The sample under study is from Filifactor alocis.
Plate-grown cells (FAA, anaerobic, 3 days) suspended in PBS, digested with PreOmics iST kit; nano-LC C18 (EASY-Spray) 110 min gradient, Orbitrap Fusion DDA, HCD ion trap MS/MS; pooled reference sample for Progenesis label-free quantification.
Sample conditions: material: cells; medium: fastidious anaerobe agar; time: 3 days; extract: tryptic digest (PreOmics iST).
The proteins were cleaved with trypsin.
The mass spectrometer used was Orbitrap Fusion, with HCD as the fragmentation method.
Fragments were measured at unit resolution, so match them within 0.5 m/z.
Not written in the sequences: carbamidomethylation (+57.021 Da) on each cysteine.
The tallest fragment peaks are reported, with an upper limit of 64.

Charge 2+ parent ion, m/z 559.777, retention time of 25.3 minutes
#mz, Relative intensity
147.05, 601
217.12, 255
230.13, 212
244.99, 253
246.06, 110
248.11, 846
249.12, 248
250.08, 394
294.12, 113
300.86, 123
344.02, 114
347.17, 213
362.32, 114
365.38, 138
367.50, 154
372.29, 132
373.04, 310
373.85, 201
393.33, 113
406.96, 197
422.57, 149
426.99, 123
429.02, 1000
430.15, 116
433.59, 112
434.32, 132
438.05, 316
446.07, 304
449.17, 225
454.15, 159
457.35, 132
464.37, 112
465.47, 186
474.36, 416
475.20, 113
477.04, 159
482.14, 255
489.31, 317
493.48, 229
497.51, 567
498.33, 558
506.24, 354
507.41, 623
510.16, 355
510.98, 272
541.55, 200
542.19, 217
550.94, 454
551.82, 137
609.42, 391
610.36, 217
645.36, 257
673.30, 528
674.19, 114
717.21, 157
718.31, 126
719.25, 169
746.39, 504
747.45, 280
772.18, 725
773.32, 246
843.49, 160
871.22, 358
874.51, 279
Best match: DEQHYVVTK (confidence 99%)
Modifications: none
Monoisotopic mass: 1117.5404 Da
Share of listed intensity explained: 43%
Bond coverage: 7 of 8
Protein: ComEA protein (HMPREF0389_01255, D6GT18)
Position in protein: 123-131
Observed mass: 1117.539 Da
Order not fixed by the main ion series: D1-E2
Matched peaks: 147.05: y1, 217.12: a2, 230.13: y2-H2O, 244.99: b2, 248.11: y2, 347.17: y3, 373.04: b3, 438.05: y7 2+, 446.07: y4, 510.16: b4, 550.94: prec-H2O 2+, 609.42: y5, 673.30: b5, 674.19: b5 isotope, 746.39: y6, 747.45: y6 isotope, 772.18: b6, 773.32: b6 isotope, 871.22: b7, 874.51: y7